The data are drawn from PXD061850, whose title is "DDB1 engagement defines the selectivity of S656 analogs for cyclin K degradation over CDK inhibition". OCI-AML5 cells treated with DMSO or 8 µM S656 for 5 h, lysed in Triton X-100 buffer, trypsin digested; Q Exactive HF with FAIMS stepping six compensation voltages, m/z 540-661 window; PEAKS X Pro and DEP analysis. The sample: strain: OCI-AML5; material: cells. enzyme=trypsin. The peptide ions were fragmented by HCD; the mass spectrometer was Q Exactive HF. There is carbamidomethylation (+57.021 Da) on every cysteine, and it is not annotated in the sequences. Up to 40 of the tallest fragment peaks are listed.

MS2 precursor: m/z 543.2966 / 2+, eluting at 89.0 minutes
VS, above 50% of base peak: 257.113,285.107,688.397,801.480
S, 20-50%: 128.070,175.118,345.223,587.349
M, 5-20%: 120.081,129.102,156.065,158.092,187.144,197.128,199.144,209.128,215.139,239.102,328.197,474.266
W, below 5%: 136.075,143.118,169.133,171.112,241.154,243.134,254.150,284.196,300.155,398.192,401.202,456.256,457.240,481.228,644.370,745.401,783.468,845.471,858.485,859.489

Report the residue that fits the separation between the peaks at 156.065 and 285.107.
The difference is 129.042, which corresponds to glutamate (E), residue mass 129.043.

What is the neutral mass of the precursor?
Take the m/z, subtract 1.00728, multiply what remains by 2, and you get 1084.579 Da.

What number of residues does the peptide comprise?
9 residues long.

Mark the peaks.
175.12 = y1 +R | 345.22 = y3 +GI | 474.27 = y4 +E | 587.35 = y5 +L | 688.40 = y6 +T | 801.48 = y7 +L | 156.07 = b1 +(+26.02)-E | 285.11 = b2 +E | 398.19 = b3 +L | 158.09 = y1-17 | 328.20 = y3-17 | 456.26 = y4-18 | 457.24 = y4-17 | 783.47 = y7-18 | 481.23 = b4-18 | 128.07 = a1 | 257.11 = a2 | 143.12 = internal GI-28 | 171.11 = internal GI | 187.14 = internal LT-28 | 197.13 = internal LT-18 | 215.14 = internal LT | 243.13 = internal EL | 300.16 = internal LEG | 401.20 = internal TLEG

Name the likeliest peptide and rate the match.
(+26.02)-EELTLEGIR
Confidence: high, 90%
Could also be: none in contention

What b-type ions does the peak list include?
b1, b2 and b3.

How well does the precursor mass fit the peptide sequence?
The theoretical value, m/z 543.2955, yields a relative error of +2.0 ppm.

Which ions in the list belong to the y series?
y1, y3, y4, y5, y6 and y7.

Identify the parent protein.
Eukaryotic initiation factor 4A-I (EIF4A1, P60842), residues 239 to 247.